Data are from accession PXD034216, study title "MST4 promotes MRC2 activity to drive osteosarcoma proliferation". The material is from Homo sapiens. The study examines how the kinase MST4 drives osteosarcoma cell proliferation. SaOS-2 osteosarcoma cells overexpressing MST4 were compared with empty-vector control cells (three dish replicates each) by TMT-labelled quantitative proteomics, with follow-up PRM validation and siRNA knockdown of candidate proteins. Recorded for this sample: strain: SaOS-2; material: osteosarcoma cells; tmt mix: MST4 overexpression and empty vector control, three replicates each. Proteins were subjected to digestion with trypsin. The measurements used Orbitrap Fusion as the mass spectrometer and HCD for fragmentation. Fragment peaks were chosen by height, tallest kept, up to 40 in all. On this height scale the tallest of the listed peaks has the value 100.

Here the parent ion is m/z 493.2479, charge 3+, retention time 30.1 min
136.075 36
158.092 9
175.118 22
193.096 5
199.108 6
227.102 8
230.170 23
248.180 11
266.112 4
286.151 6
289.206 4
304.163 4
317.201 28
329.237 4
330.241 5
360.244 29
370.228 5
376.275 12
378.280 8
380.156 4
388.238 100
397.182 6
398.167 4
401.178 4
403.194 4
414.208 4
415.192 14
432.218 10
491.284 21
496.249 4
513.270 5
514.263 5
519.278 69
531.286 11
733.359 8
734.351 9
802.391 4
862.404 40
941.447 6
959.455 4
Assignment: (tmt)-SAMPE(-h2o)GYVQER [likely, 65%]; alternatively (tmt)-SAMPEGYVQE(-h2o)R [long shot, 5%]
The site of the modification is ambiguous.
Annotated peaks, assuming the first:
Y immonium 136.075
y1-NH3 158.092
y1 175.118
cleaved tag 230.170
internal PE(-h2o)G 266.112
y2-H2O 286.151
a1 289.206
y2 304.163
b1 317.201
a2 360.244
b2-H2O 370.228
b2 388.238
y3-H2O 414.208
y3-NH3 415.192
y3 432.218
a3 491.284
y4-NH3 514.263
b3 519.278
y4 531.286
y6-H2O 733.359
y6-NH3 734.351
y7 862.404
y8-H2O 941.447
y8 959.455